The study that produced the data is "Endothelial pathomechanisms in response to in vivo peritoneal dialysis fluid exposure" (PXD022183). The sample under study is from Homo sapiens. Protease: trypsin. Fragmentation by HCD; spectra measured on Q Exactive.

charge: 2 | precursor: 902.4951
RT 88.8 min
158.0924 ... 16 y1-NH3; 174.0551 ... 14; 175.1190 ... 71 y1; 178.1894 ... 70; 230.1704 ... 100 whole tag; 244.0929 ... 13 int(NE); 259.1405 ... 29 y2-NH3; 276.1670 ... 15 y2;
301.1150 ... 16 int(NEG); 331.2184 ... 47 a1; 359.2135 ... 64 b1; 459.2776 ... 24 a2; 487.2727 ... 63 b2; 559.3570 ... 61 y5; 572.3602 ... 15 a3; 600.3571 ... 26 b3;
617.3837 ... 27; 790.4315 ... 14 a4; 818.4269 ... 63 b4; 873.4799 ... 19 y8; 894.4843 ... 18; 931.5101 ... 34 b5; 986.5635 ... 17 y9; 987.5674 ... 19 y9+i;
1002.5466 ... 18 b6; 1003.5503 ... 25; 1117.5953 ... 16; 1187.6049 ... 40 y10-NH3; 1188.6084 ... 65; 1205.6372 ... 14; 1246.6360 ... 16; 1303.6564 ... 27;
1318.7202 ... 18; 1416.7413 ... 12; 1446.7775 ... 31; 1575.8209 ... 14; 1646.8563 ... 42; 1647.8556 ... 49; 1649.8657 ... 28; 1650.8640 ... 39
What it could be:
- (+229.16)-EQLW(+31.99)LANEGLITR, probability 0.90
Modifications: a TMT 6/10/11-plex tag on the N-terminus and dioxidation on W4 | Formula: C77[13C]4H131N20[15N]O25 | Theoretical neutral mass: 1802.9730 Da | Backbone bonds with an ion: 9 of 12 | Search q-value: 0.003 | Protein match: Ras GTPase-activating-like protein IQGAP1 (IQGAP1, P46940) | Organism: Homo sapiens | Observed mass: 1802.976 Da | Residues whose order the peaks leave open: N7-E8, G9-I11